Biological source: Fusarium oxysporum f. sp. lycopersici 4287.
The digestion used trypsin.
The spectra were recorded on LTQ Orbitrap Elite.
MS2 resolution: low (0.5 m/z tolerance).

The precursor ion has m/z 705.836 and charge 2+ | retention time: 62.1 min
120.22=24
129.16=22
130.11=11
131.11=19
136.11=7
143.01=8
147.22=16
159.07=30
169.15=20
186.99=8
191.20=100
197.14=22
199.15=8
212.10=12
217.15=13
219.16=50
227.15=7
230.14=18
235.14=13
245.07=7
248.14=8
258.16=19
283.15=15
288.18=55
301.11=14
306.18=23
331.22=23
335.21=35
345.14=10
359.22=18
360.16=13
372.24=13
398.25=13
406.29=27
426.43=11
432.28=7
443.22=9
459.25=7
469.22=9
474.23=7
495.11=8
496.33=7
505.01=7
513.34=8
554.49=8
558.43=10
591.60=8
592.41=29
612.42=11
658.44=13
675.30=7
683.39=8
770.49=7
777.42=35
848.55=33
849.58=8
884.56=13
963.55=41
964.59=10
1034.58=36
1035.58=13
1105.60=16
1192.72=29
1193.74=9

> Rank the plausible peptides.
AFSAADAANWASTK - firm, 99%

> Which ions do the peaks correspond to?
120.22 imm. F | 129.16 y1-H2O | 147.22 y1 | 159.07 imm. W | 191.20 a2 | 219.16 b2 | 230.14 y2-H2O | 248.14 y2 | 288.18 b3-H2O | 306.18 b3 | 335.21 y3 | 359.22 b4-H2O | 406.29 y4 | 592.41 y5 | 777.42 y7 | 848.55 y8 | 849.58 y8 iso1 | 963.55 y9 | 964.59 y9 iso1 | 1034.58 y10 | 1035.58 y10 iso1 | 1105.60 y11 | 1192.72 y12 | 1193.74 y12 iso1

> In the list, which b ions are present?
b2 and b3.